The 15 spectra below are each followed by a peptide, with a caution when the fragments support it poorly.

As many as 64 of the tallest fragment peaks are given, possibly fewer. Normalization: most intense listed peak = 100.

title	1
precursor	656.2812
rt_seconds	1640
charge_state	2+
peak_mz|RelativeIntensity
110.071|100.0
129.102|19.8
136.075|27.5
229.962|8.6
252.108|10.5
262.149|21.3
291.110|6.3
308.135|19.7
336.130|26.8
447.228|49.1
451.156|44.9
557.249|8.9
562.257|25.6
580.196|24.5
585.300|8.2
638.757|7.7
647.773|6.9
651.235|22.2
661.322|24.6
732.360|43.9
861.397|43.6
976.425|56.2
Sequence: unidentified

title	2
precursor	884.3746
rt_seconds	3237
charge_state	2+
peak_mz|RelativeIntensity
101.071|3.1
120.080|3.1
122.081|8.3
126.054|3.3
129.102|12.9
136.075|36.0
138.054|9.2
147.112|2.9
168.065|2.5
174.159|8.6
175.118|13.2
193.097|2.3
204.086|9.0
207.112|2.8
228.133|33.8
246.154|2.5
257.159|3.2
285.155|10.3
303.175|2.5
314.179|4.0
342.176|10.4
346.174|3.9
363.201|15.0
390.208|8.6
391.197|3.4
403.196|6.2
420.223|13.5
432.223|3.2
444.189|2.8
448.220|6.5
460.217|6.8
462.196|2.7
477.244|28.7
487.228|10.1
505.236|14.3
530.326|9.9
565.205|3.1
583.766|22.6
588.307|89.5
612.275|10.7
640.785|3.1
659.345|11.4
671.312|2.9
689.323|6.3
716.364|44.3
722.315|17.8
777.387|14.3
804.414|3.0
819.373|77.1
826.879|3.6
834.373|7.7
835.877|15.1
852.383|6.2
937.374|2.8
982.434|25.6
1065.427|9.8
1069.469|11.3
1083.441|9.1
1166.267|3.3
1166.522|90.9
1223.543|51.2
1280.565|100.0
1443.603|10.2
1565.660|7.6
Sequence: unassigned

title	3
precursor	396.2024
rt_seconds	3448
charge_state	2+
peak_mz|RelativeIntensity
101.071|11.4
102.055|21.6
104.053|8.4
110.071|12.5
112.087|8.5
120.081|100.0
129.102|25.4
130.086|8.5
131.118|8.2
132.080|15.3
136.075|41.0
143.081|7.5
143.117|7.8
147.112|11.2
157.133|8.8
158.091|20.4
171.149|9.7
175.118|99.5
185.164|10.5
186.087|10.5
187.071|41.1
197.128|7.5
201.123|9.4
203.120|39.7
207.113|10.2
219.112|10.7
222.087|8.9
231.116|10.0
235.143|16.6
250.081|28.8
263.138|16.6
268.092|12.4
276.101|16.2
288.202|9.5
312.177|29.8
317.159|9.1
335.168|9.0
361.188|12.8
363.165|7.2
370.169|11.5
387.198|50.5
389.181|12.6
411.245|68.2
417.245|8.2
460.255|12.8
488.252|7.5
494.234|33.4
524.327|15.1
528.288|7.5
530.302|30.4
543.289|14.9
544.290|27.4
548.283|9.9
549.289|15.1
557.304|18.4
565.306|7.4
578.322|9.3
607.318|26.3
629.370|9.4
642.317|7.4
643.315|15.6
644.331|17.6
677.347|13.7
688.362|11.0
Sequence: no confident match

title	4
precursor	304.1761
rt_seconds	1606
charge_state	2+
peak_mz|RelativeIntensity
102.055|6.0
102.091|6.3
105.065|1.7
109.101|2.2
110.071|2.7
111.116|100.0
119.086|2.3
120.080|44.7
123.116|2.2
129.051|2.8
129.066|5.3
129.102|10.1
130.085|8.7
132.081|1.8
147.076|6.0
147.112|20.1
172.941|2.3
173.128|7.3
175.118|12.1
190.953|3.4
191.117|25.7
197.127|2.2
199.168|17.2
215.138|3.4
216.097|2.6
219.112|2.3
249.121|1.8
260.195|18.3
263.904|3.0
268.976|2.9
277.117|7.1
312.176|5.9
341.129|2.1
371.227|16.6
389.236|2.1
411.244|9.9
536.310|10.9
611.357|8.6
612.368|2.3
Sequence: not identified

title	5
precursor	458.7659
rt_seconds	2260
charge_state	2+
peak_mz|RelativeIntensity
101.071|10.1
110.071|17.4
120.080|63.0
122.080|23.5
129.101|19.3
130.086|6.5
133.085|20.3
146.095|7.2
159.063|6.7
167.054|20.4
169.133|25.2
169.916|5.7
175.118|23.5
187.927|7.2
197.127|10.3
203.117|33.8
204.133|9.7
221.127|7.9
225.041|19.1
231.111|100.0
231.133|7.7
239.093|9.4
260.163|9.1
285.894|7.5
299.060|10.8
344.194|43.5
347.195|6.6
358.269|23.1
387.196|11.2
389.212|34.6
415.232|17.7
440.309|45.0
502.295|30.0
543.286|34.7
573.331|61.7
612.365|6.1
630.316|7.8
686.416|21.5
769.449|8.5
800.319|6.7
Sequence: MLVALNAGK
How sure: 45%
Runners-up: MVLALNAGK (20%)
The peaks leave doubt about the order of one residue pair.
Peaks accounted for under the best match: y2 (204.13), y4 (389.21), y5 (502.30), y6 (573.33), b3 (344.19), b4 (415.23), y1-H2O (129.10), y1-NH3 (130.09)

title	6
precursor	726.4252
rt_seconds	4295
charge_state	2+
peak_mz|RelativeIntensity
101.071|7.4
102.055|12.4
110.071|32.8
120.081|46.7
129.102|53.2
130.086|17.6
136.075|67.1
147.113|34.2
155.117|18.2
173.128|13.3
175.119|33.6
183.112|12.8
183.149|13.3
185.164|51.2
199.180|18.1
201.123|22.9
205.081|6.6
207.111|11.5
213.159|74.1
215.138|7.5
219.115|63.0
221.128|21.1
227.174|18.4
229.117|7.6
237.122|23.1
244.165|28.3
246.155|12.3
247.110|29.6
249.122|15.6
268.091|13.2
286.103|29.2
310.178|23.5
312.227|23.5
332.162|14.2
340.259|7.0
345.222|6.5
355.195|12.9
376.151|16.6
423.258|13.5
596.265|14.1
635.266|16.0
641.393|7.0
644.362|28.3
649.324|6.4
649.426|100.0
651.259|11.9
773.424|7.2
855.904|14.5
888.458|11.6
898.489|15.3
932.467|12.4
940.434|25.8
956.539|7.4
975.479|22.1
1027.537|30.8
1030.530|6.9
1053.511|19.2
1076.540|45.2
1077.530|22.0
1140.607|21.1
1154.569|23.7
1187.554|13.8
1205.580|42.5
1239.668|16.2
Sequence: VIVIEEQGIVQPK
How sure: 95%
Runners-up: none in contention
Peaks accounted for: y1 (147.11), y2 (244.17), y6 (641.39), y8 (898.49), y9 (1027.54), b2 (213.16), b3 (312.23), y1-H2O (129.10), y1-NH3 (130.09), y3-NH3 (355.20), a2 (185.16), immonium Q (101.07), immonium E (102.06)

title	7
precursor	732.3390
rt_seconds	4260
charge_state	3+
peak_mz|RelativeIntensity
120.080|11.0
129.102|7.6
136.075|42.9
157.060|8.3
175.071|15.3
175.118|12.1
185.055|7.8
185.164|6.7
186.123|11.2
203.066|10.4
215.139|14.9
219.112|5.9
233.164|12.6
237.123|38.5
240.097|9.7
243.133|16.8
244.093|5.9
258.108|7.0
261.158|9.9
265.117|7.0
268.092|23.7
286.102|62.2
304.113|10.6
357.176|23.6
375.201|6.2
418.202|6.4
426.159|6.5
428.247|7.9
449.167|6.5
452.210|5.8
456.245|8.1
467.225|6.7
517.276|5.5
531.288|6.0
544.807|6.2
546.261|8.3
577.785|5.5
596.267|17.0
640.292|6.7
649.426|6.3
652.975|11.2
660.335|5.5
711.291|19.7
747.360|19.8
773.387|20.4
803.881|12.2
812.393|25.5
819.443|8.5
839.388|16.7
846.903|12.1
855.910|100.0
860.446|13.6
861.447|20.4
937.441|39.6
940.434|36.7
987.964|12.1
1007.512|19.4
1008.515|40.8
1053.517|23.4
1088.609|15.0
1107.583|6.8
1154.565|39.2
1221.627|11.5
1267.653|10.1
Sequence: unassigned

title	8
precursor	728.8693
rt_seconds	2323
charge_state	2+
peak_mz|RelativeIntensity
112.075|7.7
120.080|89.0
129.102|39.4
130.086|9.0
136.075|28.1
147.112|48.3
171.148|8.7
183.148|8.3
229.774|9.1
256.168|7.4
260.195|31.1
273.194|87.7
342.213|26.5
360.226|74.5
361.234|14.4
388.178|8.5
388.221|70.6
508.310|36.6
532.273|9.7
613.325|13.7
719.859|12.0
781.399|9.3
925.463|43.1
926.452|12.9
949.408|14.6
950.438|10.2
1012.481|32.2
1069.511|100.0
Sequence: no confident match

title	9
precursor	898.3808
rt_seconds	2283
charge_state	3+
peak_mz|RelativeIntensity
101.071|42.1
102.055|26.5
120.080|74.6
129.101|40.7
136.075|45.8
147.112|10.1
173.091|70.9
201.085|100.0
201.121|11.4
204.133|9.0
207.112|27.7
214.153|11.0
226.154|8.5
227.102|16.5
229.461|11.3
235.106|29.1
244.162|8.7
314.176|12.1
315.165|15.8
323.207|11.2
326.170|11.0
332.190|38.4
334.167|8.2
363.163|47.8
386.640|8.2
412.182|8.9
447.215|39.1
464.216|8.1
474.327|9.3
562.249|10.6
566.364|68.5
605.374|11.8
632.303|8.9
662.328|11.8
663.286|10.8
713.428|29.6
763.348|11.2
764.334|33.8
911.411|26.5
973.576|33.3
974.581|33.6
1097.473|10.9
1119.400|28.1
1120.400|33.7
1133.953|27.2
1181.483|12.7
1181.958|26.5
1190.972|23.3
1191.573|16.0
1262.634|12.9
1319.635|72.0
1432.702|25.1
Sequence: no peptide assigned

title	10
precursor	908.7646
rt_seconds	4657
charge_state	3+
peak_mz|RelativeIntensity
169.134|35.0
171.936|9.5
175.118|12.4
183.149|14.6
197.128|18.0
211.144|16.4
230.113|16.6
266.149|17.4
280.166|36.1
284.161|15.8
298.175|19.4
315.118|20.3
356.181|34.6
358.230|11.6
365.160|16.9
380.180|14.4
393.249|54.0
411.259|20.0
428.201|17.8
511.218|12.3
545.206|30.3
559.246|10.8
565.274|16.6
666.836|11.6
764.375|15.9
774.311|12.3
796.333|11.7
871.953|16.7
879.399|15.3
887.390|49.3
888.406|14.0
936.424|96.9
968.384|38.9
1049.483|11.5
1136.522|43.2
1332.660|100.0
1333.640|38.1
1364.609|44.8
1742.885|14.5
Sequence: no confident match

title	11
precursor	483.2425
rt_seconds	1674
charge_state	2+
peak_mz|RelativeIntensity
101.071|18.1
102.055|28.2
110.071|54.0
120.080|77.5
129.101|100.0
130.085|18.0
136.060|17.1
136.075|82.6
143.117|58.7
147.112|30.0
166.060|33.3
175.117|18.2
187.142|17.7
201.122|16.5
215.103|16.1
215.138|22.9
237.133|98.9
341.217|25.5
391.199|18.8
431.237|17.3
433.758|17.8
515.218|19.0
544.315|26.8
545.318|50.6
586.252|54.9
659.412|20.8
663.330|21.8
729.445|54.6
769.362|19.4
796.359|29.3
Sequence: no confident match

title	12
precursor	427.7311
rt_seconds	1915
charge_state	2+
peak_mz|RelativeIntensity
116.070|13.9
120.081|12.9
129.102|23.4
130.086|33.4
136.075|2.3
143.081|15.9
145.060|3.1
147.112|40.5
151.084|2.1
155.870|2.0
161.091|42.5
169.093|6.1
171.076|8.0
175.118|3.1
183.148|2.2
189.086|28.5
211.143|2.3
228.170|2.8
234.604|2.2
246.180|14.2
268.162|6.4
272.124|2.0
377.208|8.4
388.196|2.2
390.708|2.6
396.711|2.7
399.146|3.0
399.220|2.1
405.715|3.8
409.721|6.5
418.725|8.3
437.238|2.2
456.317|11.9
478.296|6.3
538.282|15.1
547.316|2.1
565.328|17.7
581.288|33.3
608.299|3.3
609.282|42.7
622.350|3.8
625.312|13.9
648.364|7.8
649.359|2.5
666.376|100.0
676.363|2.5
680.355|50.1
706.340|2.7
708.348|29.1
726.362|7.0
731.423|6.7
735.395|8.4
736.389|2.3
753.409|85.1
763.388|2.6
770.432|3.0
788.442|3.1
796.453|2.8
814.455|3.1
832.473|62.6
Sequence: not identified

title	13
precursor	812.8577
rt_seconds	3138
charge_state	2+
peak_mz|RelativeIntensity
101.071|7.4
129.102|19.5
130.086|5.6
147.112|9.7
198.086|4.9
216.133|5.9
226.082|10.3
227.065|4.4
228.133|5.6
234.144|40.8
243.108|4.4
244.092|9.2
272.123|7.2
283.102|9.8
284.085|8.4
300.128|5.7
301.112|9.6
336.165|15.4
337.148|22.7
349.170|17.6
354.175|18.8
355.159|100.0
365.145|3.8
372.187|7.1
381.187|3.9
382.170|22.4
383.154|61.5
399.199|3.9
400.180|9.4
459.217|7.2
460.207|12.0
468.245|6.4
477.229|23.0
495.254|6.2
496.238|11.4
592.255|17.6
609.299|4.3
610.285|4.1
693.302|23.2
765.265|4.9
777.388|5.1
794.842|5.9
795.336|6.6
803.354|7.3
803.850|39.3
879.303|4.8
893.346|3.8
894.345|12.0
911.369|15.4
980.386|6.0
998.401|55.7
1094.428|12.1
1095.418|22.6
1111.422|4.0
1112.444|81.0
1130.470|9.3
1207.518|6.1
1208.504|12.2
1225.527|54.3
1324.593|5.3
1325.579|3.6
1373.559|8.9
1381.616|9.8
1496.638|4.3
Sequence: not identified

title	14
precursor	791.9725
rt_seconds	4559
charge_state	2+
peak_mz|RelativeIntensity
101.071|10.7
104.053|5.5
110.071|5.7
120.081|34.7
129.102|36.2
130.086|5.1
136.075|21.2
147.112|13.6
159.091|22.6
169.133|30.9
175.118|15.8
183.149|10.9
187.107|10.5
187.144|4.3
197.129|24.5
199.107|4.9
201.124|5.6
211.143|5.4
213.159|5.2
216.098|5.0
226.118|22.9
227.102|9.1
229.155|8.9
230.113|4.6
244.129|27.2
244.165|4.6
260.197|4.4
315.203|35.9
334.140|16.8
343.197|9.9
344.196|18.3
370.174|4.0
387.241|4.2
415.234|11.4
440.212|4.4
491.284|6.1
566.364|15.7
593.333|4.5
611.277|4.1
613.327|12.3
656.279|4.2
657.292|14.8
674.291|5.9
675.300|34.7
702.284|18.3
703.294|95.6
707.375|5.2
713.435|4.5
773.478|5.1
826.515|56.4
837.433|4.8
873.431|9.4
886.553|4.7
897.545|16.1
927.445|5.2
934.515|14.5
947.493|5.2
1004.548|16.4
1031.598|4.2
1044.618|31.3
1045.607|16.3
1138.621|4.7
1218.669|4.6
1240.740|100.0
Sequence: VSGVPVFAPITNLLR
How sure: 95%
Runners-up: none in contention
Peaks accounted for: y1 (175.12), y7 (826.52), y8 (897.55), y9 (1044.62), y11 (1240.74), b2 (187.11), b3 (244.13), b4 (343.20), b3-H2O (226.12), a4 (315.20), internal PVF (344.20), internal PVFA (415.23), immonium F (120.08)

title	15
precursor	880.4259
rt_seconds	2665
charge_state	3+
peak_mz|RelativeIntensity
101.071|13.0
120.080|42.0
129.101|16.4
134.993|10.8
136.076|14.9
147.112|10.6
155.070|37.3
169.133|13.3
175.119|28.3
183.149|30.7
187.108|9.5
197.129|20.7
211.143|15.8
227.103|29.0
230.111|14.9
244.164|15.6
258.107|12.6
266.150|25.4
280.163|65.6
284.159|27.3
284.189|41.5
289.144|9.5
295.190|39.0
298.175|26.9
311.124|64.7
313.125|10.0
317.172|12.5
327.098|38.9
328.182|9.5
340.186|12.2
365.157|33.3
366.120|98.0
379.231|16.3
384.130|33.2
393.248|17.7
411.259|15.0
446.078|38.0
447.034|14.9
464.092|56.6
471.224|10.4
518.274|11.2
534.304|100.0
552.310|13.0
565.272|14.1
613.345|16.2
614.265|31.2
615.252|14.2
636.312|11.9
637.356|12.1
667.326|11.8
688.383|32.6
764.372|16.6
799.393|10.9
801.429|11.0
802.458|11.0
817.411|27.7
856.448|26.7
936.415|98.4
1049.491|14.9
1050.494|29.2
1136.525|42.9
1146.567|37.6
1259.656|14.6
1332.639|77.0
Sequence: no confident match

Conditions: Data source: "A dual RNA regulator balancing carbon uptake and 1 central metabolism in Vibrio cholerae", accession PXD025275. Species of origin: Vibrio cholerae O1 biovar El Tor str. N16961. Sample conditions: material: cell lysate immunoprecipitate; genotype: wild type with empty vector control; treatment: anti-FLAG pull-down; medium: LB; time: mid-log phase. Cleaved with trypsin. Mass spectrometer: Q Exactive Plus. Fragmentation method: HCD.